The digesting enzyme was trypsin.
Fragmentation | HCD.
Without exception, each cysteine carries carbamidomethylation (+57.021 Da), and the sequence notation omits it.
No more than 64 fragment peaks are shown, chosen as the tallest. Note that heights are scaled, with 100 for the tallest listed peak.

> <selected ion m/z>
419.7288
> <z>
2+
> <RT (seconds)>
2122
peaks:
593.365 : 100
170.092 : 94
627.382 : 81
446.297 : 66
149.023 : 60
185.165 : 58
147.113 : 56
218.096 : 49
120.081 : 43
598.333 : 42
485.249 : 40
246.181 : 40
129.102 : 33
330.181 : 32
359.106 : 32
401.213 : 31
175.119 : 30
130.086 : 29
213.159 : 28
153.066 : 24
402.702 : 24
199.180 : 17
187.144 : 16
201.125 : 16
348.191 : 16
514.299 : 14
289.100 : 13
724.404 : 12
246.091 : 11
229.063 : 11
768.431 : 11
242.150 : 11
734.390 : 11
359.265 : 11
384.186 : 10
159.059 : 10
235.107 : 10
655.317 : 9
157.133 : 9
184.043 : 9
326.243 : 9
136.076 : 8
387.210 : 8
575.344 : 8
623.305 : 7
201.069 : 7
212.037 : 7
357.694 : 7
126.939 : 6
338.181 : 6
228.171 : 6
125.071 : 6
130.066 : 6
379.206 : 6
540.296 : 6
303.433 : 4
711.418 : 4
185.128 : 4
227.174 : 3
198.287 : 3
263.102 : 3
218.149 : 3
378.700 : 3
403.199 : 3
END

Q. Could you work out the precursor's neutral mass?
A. 837.443 Da [(m/z − 1.00728) × 2].

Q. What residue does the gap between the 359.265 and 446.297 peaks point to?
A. They sit 87.032 apart, and that matches serine (S) (residue mass 87.032).

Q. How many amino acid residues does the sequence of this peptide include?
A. Residue count: 7.

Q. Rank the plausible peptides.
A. NMFSLVK (very high, 99%)

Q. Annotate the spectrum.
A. 147.113 y1 | 246.181 y2 | 359.265 y3 | 446.297 y4 | 593.365 y5 | 724.404 y6 | 246.091 b2 | 129.102 y1-H2O | 130.086 y1-NH3 | 228.171 y2-H2O | 229.063 b2-NH3 | 218.096 a2 | 330.181 internal FSL-H2O | 348.191 internal FSL | 120.081 immonium F

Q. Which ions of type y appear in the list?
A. y1, y2, y3, y4, y5 and y6.

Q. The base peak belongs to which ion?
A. The peak at m/z 593.365 is y5: the last 5 residues (FSLVK), charge 1+.

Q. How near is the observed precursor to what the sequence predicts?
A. The theoretical m/z is 419.7282, which gives an error of +1.4 ppm.

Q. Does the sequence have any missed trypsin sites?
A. Missed cleavages: none.